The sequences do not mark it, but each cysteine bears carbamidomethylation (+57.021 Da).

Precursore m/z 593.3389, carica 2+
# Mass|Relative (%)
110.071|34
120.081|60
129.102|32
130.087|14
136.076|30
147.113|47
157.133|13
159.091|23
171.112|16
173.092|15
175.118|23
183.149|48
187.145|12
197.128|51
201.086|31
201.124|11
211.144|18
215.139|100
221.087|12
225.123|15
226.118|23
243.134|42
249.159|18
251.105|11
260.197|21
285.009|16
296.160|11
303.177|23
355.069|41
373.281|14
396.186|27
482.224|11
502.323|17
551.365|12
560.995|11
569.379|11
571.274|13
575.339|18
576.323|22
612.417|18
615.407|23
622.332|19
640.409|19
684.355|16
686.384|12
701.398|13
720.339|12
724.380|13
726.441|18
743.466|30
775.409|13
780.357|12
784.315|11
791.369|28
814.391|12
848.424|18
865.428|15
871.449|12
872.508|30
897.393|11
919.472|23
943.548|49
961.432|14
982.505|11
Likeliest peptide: ELAEQLELIK 99%
Modified residues: none
Elemental formula: C53H92N12O18
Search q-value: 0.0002
Protein: Laminin subunit beta-1 (LAMB1, F1MNT4)
Protein positions: 1301-1310
What each peak is: a2+ 215.14; y8+ 943.55; y1+ 147.11; b2+ 243.13; y1-H2O+ 129.10; y7+ 872.51; y6+ 743.47; y5+ 615.41; y2+ 260.20; y6-NH3+ 726.44; y4+ 502.32; b6+ 684.36; b2-H2O+ 225.12; y1-NH3+ 130.09; y3+ 373.28; b5+ 571.27; b3-H2O+ 296.16

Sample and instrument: The material is from Bos taurus. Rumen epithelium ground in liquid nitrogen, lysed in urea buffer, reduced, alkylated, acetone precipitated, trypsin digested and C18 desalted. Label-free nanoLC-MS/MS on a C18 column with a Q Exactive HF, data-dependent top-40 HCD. Sample details: strain: Holstein; material: rumen epithelium. Protease: trypsin. Run on Q Exactive HF, fragmented with HCD.